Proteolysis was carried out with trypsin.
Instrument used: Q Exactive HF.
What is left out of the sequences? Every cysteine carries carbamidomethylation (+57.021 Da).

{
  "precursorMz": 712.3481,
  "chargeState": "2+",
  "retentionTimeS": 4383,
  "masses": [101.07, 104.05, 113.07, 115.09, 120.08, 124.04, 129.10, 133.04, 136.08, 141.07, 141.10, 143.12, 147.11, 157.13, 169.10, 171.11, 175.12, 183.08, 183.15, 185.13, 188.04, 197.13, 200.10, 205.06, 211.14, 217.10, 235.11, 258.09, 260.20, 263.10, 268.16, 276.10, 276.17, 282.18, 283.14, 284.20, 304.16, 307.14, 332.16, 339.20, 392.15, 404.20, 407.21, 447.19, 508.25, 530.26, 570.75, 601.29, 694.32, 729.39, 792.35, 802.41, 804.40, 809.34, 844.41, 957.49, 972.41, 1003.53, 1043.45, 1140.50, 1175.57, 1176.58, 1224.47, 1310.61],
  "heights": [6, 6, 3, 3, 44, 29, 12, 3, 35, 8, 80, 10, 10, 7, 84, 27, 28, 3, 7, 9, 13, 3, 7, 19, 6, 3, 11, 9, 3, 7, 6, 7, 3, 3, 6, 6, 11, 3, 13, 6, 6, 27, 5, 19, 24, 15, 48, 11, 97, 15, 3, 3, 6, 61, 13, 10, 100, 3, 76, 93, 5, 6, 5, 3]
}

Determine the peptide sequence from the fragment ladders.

At charge 2+, a precursor m/z of 712.3481 gives a neutral mass of 1422.682 Da.

y ions in order from the C-terminus, measured from water plus a proton (19.018):
y1 175.12: +156.10 = R
y2 276.17: +101.05 = T
y3 407.21: +131.04 = M
y4 508.25: +101.04 = T
y? 694.32: +186.07 = possibly W, or A + D, or E + G
y? 809.34: +115.02 = D
y? 972.41: +163.07 = Y
y? 1043.45: +71.04 = A
y? 1140.50: +97.05 = P
y? 1310.61: +170.11 = possibly A + V, or G + L/I
Taking the last y ion from MH+ leaves 113.08 = L/I

b ladder, read from the N-terminal end, beginning with a proton (1.007):
b2 171.11: +170.10 = possibly A + V, or G + L/I
b3 284.20: +113.09 = L/I

The complement of y 1310.61 lies 57.02 from b 171.11: G

That gives LGLPAYD<gap 186.07>TMTR; these steps do not settle the rest. Each L may be isoleucine.

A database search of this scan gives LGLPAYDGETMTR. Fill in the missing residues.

GE accounts for the 186.07 gap (calc. 186.064).
Calculated mass 1422.681 Da; observed 1422.682 Da.

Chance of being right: 0.99
Peak annotations: immonium M 104.05, immonium Y 136.08, int(PA-CO) 141.10, a(2) 143.12, int(PA) 169.10, b(2) 171.11, y(1) 175.12, int(LP-CO) 183.15, int(LP) 211.14, int(AY) 235.11, int(GLP) 268.16, y(2) 276.17, int(LPA) 282.18, b(3) 284.20, int(PAY) 332.16, int(GLPA) 339.20, y(3) 407.21, int(PAYD) 447.19, y(4) 508.25, y(10)++ 570.75, y(6) 694.32, y(7) 809.34, y(8) 972.41, y(9) 1043.45, y(10) 1140.50, y(12) 1310.61